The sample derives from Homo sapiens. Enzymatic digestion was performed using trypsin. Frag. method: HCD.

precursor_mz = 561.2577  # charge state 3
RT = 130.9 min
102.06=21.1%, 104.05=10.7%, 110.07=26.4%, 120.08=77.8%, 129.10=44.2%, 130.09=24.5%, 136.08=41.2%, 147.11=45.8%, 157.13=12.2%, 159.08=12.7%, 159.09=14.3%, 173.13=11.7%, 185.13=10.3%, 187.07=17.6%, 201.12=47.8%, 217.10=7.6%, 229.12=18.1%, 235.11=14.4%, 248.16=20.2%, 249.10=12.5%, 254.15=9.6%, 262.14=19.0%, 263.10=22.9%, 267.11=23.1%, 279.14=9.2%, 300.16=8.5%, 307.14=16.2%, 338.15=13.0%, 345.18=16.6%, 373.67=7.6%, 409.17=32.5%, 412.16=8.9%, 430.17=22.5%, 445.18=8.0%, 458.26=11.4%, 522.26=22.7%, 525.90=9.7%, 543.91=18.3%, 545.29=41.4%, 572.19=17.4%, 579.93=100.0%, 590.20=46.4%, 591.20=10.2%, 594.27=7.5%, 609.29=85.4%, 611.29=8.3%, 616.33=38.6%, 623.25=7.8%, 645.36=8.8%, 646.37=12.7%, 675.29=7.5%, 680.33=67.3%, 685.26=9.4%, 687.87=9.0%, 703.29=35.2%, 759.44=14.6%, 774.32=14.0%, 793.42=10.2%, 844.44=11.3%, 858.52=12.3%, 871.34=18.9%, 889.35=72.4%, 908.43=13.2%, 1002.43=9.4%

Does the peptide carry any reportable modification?
Yes, as follows: carbamidomethylation on C4 and oxidation on M12.

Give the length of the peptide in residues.
It contains 14 residues.

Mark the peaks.
a1 102.06, imm. M 104.05, imm. H 110.07, y1-H2O 129.10, y1-NH3 130.09, imm. Y 136.08, y1 147.11, int. LA-CO 157.13, int. AS 159.08, int. SL-CO 173.13, int. LA 185.13, int. AD 187.07, int. SL 201.12, int. DL 229.12, b2-H2O 249.10, y2 262.14, b2 267.11, int. LAD 300.16, y3-CH4SO 345.18, y3 409.17, b3-H2O 412.16, b3 430.17, b7^2 445.18, y4-CH4SO 458.26, y4 522.26, y5-CH4SO 545.29, b4-H2O 572.19, b4 590.20, y5 609.29, y6-CH4SO 616.33, a5 675.29, y6 680.33, b5 703.29, b6 774.32, y7 793.42, y8-CH4SO 844.44, b7-H2O 871.34, b7 889.35, y8 908.43, b8 1002.43

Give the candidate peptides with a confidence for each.
EHYC[Carbamidomethyl]LADLASLM[Oxidation]DK (99%)

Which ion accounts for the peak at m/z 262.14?
The peak at m/z 262.14 is assigned to y2, which represents the last 2 residues (DK), charge 1+.

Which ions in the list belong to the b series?
b2, b3, b4, b5, b6, b7 and b8.

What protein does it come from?
Small ribosomal subunit protein mS27 (MRPS27, Q92552), residues 46 to 59.